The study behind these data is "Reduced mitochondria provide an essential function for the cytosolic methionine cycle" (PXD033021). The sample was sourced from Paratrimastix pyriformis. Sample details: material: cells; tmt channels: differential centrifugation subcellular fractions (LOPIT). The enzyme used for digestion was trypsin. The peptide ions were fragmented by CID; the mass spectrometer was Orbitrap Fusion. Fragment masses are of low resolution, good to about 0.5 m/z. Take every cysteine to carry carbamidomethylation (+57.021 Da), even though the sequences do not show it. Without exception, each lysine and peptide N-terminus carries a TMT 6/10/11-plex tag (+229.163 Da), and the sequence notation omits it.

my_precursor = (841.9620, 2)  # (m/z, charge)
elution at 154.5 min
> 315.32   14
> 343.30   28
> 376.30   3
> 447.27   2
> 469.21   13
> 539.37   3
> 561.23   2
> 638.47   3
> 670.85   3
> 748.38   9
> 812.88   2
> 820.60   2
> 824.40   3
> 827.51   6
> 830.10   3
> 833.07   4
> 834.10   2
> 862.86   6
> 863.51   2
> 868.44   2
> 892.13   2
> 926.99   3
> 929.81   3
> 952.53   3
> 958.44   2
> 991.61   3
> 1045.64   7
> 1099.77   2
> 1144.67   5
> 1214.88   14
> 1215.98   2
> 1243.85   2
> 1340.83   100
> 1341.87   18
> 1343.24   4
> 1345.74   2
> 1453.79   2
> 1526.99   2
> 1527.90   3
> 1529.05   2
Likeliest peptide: IPVVSNLFDMYR
Conf.: 99%
Mods: only the fixed ones
Formula: C75[13C]4H124N17[15N]O20S
Theoretical neutral mass: 1681.9065 Da
Error: +1.8 ppm
Matched intensity: 80%
Cleavages seen: 9 of 11
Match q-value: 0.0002
Source protein: Uncharacterized protein (PAPYR_8664, A0ABQ8UA89)
Residues the ladder does not order: N6-L7, Y11-R12
Identified fragments: 315.32 is a1; 343.30 is b1; 469.21 is y3; 539.37 is b3; 638.47 is b4; 670.85 is y11++; 827.51 is y6-NH3; 833.07 is precursor-H2O++; 952.53 is b7; 958.44 is y7; 1045.64 is y8; 1099.77 is b8; 1144.67 is y9; 1214.88 is b9; 1215.98 is b9 isotope; 1243.85 is y10; 1340.83 is y11; 1341.87 is y11 isotope; 1345.74 is b10